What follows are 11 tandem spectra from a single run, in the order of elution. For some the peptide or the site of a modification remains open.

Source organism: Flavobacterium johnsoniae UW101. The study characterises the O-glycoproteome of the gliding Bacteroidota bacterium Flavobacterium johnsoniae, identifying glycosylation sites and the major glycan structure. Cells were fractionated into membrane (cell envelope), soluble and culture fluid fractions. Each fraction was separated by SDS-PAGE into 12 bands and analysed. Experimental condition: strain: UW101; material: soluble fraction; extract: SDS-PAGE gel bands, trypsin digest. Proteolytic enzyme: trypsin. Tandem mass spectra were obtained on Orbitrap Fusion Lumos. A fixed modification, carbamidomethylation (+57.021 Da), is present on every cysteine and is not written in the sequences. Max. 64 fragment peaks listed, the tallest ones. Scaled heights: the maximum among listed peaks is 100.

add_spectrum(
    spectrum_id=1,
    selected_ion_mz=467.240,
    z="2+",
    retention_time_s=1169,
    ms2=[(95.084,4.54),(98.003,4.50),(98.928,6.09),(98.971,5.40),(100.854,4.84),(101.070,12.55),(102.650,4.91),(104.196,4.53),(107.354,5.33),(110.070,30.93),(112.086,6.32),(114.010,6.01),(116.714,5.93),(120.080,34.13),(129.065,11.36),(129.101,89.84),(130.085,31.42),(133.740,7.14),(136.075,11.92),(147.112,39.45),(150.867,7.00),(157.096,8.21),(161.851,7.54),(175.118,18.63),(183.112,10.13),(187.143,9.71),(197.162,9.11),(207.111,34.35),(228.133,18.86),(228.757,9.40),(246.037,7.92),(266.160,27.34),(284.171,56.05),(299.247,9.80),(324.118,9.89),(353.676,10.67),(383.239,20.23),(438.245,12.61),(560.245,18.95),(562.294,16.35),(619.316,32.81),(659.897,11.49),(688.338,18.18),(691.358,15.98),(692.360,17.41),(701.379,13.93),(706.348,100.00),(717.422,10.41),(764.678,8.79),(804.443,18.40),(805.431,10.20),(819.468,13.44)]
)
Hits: no reliable match

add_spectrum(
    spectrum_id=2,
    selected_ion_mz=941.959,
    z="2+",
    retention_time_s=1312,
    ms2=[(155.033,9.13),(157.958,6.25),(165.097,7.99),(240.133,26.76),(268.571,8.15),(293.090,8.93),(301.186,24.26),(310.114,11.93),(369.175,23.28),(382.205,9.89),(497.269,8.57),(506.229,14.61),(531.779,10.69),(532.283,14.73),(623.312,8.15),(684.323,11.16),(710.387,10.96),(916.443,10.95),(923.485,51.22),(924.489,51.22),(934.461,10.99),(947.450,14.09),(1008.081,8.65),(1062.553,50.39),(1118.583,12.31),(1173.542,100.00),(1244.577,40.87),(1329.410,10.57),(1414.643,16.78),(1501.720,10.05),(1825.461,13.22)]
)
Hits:
  AAPAAEKAPEAAAE(me)TSNGGR (prob. 0.35)
  another sequence or form (prob. 0.65)
Ions assigned:
b3+ 240.133
PAAE internal 369.175
b5+ 382.205
PAAEK internal 497.269
b8+ 710.387
y10+ 947.450
y12+ 1173.542
y13+ 1244.577
y15+ 1501.720

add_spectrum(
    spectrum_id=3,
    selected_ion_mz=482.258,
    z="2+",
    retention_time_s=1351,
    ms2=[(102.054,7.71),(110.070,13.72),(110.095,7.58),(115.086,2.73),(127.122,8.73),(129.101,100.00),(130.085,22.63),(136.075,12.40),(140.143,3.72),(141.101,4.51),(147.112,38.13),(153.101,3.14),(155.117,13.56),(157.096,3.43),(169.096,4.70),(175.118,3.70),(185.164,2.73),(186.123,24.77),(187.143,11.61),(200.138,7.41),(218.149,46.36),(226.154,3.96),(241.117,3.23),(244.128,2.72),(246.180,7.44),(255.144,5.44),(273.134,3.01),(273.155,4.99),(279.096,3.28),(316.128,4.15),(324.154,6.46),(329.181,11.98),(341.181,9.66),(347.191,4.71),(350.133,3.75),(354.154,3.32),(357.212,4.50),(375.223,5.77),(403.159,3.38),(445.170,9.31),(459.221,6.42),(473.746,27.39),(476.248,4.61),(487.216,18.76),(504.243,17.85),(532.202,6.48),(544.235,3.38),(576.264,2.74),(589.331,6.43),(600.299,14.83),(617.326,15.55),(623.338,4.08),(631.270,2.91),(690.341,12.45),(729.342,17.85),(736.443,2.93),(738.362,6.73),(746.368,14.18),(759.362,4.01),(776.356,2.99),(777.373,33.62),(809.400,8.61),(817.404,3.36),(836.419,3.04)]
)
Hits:
  (+26)-KADYIEAK (prob. 0.90)
Mods: an acetaldehyde adduct on the N-terminus
Bond coverage: 7 of 7
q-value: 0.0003
Protein match: Zinc finger, SWIM domain protein (Fjoh_4732, A5FAP2)
Ions assigned:
immonium E 102.054
a1+ 127.122
y1-H2O+ 129.101
y1-NH3+ 130.085
immonium Y 136.075
y1+ 147.112
b1+ 155.117
y2-H2O+ 200.138
y2+ 218.149
b2+ 226.154
DY internal 279.096
b3-NH3+ 324.154
y3-H2O+ 329.181
b3+ 341.181
y3+ 347.191
ADY internal 350.133
prec-NH3++ 473.746
a4+ 476.248
b4-NH3+ 487.216
b4+ 504.243
a5+ 589.331
b5-NH3+ 600.299
b5+ 617.326
y5+ 623.338
b6-NH3+ 729.342
y6+ 738.362
b6+ 746.368
y7+ 809.400
b7+ 817.404

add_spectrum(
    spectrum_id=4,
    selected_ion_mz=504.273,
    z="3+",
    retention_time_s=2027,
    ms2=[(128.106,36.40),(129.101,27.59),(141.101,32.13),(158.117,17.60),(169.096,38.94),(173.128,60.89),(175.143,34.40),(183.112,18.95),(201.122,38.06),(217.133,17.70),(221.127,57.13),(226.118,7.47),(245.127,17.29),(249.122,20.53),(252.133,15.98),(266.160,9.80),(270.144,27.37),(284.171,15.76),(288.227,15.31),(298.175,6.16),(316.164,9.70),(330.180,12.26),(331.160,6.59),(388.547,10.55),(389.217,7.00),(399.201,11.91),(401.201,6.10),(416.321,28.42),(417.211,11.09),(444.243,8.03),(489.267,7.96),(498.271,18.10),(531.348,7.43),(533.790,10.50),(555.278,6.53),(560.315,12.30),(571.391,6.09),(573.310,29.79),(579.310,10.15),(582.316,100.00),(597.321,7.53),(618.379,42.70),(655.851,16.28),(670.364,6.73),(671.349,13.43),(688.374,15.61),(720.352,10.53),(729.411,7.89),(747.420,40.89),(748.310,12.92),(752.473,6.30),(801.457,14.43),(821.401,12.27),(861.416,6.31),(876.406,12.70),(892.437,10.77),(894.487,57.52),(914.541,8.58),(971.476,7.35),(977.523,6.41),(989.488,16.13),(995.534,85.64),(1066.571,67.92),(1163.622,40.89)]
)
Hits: no peptide assigned

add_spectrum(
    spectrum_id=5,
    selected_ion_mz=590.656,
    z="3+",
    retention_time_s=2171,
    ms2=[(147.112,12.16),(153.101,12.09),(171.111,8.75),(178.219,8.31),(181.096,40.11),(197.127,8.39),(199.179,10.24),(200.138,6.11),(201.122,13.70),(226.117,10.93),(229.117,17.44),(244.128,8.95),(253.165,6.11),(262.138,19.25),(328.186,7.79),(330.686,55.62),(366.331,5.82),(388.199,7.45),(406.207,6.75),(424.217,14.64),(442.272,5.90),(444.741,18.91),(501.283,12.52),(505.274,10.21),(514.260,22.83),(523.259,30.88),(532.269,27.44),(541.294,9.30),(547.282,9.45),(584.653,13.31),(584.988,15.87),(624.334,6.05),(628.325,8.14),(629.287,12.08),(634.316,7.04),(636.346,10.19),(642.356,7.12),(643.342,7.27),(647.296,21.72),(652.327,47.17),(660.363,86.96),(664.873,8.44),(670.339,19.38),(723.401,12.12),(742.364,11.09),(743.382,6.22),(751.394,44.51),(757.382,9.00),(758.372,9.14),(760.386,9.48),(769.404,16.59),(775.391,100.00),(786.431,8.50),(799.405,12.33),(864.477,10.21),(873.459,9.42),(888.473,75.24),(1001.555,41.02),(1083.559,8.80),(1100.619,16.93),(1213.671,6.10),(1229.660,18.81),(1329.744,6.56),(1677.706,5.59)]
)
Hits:
  (ac)-VGDKVEVLIDIREDK (prob. 0.85)
  another sequence or form (prob. 0.15)
Mods: acetylation on the N-terminus
Bond coverage: 11 of 14
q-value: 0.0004
Protein match: 30S ribosomal protein S1 (rpsA, A5FG81)
Ions assigned:
y1+ 147.112
a2+ 171.111
b2-H2O+ 181.096
VE-CO internal 201.122
VE internal 229.117
y2-H2O+ 244.128
y2+ 262.138
VEV internal 328.186
y5++ 330.686
y6++ 388.199
b4-H2O+ 424.217
y7++ 444.741
y8++ 501.283
DIRE internal 514.260
b5+ 541.294
y4+ 547.282
prec-H2O+++ 584.653
prec-H2O+++ 13C 584.988
y5-H2O+ 642.356
y5-NH3+ 643.342
b6-H2O+ 652.327
y5+ 660.363
y11++ 664.873
b6+ 670.339
b7-H2O+ 751.394
y6-H2O+ 757.382
b7+ 769.404
y6+ 775.391
y13++ 786.431
b8-H2O+ 864.477
y7+ 888.473
y8+ 1001.555
y9+ 1100.619
y10+ 1229.660

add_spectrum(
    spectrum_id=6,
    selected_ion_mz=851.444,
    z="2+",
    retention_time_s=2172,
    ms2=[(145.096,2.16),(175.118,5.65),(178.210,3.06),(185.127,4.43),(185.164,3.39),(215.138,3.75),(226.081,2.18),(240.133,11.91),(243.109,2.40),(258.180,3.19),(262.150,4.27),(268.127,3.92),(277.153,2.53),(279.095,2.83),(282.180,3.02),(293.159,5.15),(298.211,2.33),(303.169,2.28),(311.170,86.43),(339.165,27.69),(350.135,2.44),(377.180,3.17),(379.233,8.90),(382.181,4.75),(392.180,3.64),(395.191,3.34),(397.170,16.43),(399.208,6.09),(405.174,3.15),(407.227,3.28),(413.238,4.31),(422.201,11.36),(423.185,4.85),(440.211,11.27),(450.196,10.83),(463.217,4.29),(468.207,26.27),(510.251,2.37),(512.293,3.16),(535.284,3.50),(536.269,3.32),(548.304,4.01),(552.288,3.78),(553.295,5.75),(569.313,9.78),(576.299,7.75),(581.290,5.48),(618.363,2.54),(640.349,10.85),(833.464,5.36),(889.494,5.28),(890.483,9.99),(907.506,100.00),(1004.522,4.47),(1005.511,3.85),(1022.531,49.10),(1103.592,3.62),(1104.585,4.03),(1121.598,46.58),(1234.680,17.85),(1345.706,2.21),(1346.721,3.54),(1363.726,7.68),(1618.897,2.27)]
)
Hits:
  AN(-nh3)GLEIVDGPLAGLHSR (prob. 0.70)
  another sequence or form (prob. 0.30)
Ions assigned:
y1+ 175.118
LA internal 185.127
b3+ 226.081
y2+ 262.150
N(-nh3)GL internal 268.127
PLA internal 282.180
a4+ 311.170
b4+ 339.165
y3-NH3+ 382.181
N(-nh3)GLE internal 397.170
y3+ 399.208
GLEI internal 413.238
a5+ 440.211
b5-H2O+ 450.196
b5+ 468.207
y4+ 512.293
y5-NH3+ 552.288
a6+ 553.295
y5+ 569.313
b6+ 581.290
y6+ 640.349
y8-NH3+ 833.464
y9-H2O+ 889.494
y9-NH3+ 890.483
y9+ 907.506
y10-H2O+ 1004.522
y10-NH3+ 1005.511
y10+ 1022.531
y11-H2O+ 1103.592
y11+ 1121.598
y12+ 1234.680
y13-H2O+ 1345.706
y13+ 1363.726

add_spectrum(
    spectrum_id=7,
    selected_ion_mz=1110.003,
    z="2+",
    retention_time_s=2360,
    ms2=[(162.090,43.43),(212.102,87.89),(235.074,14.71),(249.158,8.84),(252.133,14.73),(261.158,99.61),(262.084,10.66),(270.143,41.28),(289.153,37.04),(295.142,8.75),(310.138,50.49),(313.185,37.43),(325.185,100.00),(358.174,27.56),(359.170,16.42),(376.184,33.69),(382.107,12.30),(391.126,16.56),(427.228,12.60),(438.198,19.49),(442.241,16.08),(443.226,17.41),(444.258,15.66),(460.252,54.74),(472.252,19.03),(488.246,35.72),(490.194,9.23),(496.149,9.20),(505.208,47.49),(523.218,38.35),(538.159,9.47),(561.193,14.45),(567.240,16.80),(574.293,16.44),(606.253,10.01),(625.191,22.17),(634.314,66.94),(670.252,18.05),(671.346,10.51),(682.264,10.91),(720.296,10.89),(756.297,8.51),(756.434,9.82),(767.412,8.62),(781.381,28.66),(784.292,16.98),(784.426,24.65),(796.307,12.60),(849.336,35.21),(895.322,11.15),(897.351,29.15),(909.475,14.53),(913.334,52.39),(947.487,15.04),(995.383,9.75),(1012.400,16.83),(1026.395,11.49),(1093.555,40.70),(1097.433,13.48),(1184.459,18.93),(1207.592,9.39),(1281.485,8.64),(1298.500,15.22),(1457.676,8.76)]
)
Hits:
  (ac)-VYSMM(ox)NEVNPSKFPNLYQ (prob. 0.90)
Mods: acetylation on the N-terminus and oxidation on M5
Bond coverage: 10 of 17
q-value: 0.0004
Protein match: 3-methyl-2-oxobutanoate dehydrogenase (2-methylpropanoyl-transferring) (Fjoh_4512, A5FBA2)
Ions assigned:
y2+ 310.138
PSK internal 313.185
PNL internal 325.185
FPN internal 359.170
M(ox)NE internal 391.126
NPSK internal 427.228
PSKF internal 460.252
FPNL internal 472.252
PNLY internal 488.246
M(ox)NEV internal 490.194
b4-H2O+ 505.208
b4+ 523.218
b5-CH4SO+ 606.253
y5+ 634.314
b5+ 670.252
PSKFPN internal 671.346
b6-CH4SO+ 720.296
a6+ 756.297
y6+ 781.381
b6+ 784.292
b7-CH4SO+ 849.336
b7-H2O+ 895.322
y7+ 909.475
b7+ 913.334
b8-NH3+ 995.383
b8+ 1012.400
y9+ 1093.555
y10+ 1207.592

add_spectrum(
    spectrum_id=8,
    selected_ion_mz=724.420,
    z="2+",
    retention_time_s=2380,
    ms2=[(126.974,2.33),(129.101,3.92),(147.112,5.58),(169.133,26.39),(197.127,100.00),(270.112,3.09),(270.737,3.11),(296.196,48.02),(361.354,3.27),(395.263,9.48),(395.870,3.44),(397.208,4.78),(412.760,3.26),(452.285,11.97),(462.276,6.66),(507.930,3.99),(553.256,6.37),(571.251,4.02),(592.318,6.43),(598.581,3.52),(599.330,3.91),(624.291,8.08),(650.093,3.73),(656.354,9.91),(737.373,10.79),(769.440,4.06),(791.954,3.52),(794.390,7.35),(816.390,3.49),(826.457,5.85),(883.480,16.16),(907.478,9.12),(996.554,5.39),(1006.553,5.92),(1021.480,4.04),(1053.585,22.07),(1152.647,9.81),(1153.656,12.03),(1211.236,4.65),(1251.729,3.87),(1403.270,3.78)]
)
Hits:
  (+26)-VAVVGLGGLGHMAIK (prob. 0.85)
  another sequence or form (prob. 0.15)
Mods: an acetaldehyde adduct on the N-terminus
Bond coverage: 11 of 14
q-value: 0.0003
Protein match: Alcohol dehydrogenase GroES domain protein (Fjoh_3293, A5FER6)
Ions assigned:
y1-H2O+ 129.101
y1+ 147.112
a2+ 169.133
b2+ 197.127
b3+ 296.196
b4+ 395.263
b5+ 452.285
y4+ 462.276
y5+ 599.330
y6+ 656.354
y7+ 769.440
y8+ 826.457
y9+ 883.480
y10+ 996.554
y11+ 1053.585
y12+ 1152.647
y12+ 13C 1153.656
y13+ 1251.729

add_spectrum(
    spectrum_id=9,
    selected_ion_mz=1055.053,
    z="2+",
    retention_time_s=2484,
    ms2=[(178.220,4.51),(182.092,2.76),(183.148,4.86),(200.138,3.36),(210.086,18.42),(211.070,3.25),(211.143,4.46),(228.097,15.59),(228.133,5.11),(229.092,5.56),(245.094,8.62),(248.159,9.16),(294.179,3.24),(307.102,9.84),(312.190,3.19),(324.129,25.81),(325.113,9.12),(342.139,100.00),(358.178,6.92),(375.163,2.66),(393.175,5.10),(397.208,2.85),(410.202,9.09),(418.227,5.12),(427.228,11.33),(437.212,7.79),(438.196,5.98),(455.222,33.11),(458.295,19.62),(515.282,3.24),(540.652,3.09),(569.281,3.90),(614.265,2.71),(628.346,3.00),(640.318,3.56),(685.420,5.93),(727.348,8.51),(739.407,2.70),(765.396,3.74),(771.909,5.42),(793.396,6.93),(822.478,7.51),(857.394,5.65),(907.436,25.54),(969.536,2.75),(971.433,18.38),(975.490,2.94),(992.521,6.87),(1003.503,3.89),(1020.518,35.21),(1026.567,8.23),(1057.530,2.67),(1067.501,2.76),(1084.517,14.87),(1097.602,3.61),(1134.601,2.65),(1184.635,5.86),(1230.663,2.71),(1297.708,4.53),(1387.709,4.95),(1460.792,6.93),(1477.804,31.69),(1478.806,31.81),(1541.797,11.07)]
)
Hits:
  (ac)-ANNLIPM(ox)LSAGFHNIPLTK (prob. 0.80)
  another sequence or form (prob. 0.20)
Ions assigned:
IP-CO internal 183.148
NL-CO internal 200.138
b2-H2O+ 210.086
b2-NH3+ 211.070
IP internal 211.143
b2+ 228.097
NL internal 228.133
NN internal 229.092
PM(ox) internal 245.094
y2+ 248.159
PLT-H2O internal 294.179
PLT internal 312.190
b3-H2O+ 324.129
b3-NH3+ 325.113
b3+ 342.139
IPM(ox) internal 358.178
a4+ 427.228
b4-H2O+ 437.212
b4-NH3+ 438.196
b4+ 455.222
y4+ 458.295
y6+ 685.420
y7+ 822.478
y9+ 1026.567
y10+ 1097.602
y11+ 1184.635
y12+ 1297.708
y14-CH4SO+ 1477.804
y14-CH4SO+ 13C 1478.806
y14+ 1541.797

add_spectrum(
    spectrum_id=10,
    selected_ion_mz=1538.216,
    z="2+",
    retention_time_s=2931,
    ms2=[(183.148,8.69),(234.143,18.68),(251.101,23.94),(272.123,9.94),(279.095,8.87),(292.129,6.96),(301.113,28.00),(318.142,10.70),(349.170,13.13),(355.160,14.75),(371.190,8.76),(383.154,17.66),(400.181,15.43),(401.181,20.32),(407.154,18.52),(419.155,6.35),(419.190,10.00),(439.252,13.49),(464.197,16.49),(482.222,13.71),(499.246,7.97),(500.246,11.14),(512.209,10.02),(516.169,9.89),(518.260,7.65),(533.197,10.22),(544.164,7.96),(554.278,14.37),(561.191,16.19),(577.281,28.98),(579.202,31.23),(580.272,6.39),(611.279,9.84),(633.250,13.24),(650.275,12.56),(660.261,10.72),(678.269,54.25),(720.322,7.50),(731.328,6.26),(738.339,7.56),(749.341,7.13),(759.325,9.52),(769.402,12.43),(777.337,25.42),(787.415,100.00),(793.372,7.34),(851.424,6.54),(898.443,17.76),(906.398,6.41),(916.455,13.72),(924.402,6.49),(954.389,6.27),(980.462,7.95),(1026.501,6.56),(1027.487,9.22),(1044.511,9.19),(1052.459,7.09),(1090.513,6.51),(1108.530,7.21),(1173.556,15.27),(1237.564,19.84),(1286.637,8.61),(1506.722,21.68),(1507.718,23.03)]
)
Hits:
  N(deam)YQGDVVFQPGYTVGYLEQEPILDDSK (prob. 0.99)
Mods: deamidation on N1
Bond coverage: 17 of 26
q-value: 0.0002
Protein match: Energy-dependent translational throttle protein EttA (ettA, A5FFT5)
Ions assigned:
y2+ 234.143
a2+ 251.101
GDV internal 272.123
b2+ 279.095
YQ internal 292.129
QGD internal 301.113
PGY internal 318.142
y3+ 349.170
QEP internal 355.160
LEQ internal 371.190
QGDV internal 400.181
b3+ 407.154
PGYT internal 419.190
PILD internal 439.252
y4+ 464.197
PGYTV internal 518.260
PILDD internal 554.278
b5-H2O+ 561.191
y5+ 577.281
b5+ 579.202
a6+ 650.275
b6-H2O+ 660.261
b6+ 678.269
a7+ 749.341
b7-H2O+ 759.325
y7-H2O+ 769.402
b7+ 777.337
y7+ 787.415
y8-H2O+ 898.443
b8-H2O+ 906.398
y8+ 916.455
b8+ 924.402
y9-H2O+ 1026.501
y9-NH3+ 1027.487
y9+ 1044.511
b9+ 1052.459
y10+ 1173.556
y11+ 1286.637
y13+ 1506.722
y13+ 13C 1507.718

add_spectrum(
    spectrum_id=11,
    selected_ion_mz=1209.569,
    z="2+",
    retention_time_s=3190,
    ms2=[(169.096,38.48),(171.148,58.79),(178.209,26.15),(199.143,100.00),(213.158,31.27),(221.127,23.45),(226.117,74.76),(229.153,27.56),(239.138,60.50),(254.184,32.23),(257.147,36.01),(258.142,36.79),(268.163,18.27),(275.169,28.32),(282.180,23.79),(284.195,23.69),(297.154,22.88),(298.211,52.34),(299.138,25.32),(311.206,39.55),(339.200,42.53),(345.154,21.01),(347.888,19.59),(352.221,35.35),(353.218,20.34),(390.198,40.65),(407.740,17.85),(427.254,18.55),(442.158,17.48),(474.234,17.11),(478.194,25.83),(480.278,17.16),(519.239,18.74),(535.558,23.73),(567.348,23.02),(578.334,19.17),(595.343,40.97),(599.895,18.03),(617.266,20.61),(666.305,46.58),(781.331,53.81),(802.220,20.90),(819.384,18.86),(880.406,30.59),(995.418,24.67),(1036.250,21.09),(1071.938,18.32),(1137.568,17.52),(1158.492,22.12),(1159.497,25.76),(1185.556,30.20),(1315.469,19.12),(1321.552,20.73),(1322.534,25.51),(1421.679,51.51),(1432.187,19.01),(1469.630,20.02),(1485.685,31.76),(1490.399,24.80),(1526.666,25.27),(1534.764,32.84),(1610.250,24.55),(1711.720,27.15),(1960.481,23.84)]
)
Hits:
  (ac)-LTLGPAIANGFYYDVDFEDQK (prob. 0.90)
Mods: acetylation on the N-terminus
Bond coverage: 12 of 20
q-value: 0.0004
Protein match: Threonine--tRNA ligase (thrS, A5FP01)
Ions assigned:
GPA internal 226.117
a2+ 229.153
b2-H2O+ 239.138
b2+ 257.147
y2-NH3+ 258.142
LGP internal 268.163
y2+ 275.169
PAI internal 282.180
LGPA internal 339.200
b3-H2O+ 352.221
PAIA internal 353.218
y3+ 390.198
b4+ 427.254
YYD internal 442.158
y4+ 519.239
a6+ 567.348
b6+ 595.343
y5+ 666.305
y6+ 781.331
y7+ 880.406
y8+ 995.418
y9+ 1158.492
y9+ 13C 1159.497
y10+ 1321.552